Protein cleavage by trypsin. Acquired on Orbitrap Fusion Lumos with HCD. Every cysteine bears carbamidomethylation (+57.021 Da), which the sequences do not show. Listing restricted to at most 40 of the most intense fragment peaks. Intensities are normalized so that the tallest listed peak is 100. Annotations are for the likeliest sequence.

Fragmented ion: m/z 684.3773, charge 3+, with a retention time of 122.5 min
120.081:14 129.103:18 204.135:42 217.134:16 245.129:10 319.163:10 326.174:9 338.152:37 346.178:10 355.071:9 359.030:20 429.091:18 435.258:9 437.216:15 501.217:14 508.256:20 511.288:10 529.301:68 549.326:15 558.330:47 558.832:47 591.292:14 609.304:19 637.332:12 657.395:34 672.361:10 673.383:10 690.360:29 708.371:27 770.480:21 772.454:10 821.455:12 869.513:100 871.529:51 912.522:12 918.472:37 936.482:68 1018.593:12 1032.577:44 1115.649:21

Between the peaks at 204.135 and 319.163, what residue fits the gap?
The spacing of 115.028 matches aspartate (D), whose residue mass is 115.027.

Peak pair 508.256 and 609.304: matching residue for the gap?
Taking the difference yields 101.048, in agreement with threonine (T), residue mass 101.048.

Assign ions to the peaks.
936.482 is b_9 | 529.301 is y_5 | 871.529 is y_8 | 558.330 is y_10++ | 558.832 is y_10++ isotope | 204.135 is y_2 | 918.472 is b_9-H2O | 657.395 is y_6 | 690.360 is b_7-H2O | 708.371 is b_7 | 770.480 is y_7 | 1115.649 is y_10 | 508.256 is b_5 | 609.304 is b_6 | 129.103 is y_1-H2O | 217.134 is internal PF-CO | 549.326 is y_10-H2O++ | 437.216 is b_4 | 120.081 is F immonium | 591.292 is b_6-H2O | 1018.593 is y_9 | 821.455 is b_8 | 346.178 is internal PFT | 245.129 is internal PF | 319.163 is y_3 | 511.288 is y_5-H2O | 326.174 is internal IDP

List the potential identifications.
- EGIHATVIDPFTIKPLDGK [99%]

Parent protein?
transketolase (tkt-1, O17759), residues 523 to 541.

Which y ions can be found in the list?
y2, y3, y5, y6, y7, y8, y9 and y10.